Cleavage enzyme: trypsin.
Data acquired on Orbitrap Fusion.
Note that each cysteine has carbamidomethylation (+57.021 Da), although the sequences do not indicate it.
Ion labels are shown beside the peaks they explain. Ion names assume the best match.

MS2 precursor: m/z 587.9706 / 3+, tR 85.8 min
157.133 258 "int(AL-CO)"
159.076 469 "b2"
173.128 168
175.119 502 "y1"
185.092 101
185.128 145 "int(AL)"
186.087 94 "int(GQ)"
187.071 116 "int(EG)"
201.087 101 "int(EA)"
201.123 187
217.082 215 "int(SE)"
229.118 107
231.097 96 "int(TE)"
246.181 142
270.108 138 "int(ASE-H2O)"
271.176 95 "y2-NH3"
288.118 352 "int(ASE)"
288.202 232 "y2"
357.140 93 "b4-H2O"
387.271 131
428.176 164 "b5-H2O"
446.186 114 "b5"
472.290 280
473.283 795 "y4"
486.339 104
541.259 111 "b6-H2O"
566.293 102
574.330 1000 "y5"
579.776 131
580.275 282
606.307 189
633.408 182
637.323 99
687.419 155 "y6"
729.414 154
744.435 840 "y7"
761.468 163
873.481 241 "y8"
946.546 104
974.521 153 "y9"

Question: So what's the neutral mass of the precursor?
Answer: 1760.890 Da, calculated as (m/z − 1.00728) × 3.

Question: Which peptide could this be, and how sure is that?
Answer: SASEALAGTTEGLTGQIR
ID confidence: secure

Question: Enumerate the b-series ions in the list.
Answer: b2 and b5.

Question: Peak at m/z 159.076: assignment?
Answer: For m/z 159.076, the assignment is b2: the first 2 residues (SA), charge 1+.

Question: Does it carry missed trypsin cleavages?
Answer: There are none.